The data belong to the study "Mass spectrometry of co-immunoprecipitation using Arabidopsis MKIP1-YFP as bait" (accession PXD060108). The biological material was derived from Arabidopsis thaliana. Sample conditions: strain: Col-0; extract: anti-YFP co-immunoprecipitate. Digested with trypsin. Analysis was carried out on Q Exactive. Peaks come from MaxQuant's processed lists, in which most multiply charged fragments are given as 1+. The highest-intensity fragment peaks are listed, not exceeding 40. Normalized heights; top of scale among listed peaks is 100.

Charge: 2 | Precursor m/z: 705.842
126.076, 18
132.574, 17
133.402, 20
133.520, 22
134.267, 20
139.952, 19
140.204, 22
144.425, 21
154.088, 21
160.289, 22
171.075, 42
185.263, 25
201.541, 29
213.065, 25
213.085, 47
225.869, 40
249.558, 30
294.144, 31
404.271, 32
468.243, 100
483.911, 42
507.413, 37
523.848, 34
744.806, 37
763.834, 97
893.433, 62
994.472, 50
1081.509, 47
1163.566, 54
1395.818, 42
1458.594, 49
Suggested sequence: ETVSTSEGTFAGPK 0.60; alternatively other 0.40
Measured neutral mass: 1409.669 Da
Peak identities: b2-H2O at 213.085; y9 at 893.433; y10 at 994.472; y11 at 1081.509; y12-NH3 at 1163.566